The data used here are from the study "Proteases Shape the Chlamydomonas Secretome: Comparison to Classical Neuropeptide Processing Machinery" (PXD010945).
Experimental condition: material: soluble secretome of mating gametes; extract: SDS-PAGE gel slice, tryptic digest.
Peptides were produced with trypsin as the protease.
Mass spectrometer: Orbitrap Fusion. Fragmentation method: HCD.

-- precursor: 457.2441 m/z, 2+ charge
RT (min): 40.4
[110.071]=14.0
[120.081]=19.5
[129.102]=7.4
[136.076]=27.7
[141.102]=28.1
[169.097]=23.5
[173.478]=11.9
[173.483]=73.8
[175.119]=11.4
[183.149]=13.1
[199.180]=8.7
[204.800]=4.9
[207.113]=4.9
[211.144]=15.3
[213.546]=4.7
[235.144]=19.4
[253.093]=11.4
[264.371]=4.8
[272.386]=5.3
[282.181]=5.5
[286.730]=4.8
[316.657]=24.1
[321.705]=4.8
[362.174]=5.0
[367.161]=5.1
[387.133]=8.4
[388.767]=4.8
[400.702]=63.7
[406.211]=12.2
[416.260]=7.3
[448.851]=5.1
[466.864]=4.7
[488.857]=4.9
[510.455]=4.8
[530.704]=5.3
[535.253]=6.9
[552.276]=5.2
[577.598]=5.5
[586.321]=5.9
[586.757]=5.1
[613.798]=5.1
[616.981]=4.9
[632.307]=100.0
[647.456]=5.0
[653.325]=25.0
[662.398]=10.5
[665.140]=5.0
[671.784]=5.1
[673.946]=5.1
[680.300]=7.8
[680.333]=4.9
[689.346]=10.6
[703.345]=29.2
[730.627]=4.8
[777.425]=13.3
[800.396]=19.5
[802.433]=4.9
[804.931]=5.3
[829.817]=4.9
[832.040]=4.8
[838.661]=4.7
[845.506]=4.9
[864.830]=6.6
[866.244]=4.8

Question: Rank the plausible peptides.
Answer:
  LPAPEC(cam)VK - 0.99

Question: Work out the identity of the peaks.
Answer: y3 406.21, y4 535.25, y5 632.31, y5²⁺ 316.66, y6 703.35, y7 800.40, y7²⁺ 400.70, b2 211.14, b3 282.18, y1-H2O 129.10, a2 183.15, int. PEC(cam) 387.13

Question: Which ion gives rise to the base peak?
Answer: Ion y5 is the peak at m/z 632.307: the last 5 residues (PECVK), charge 1+.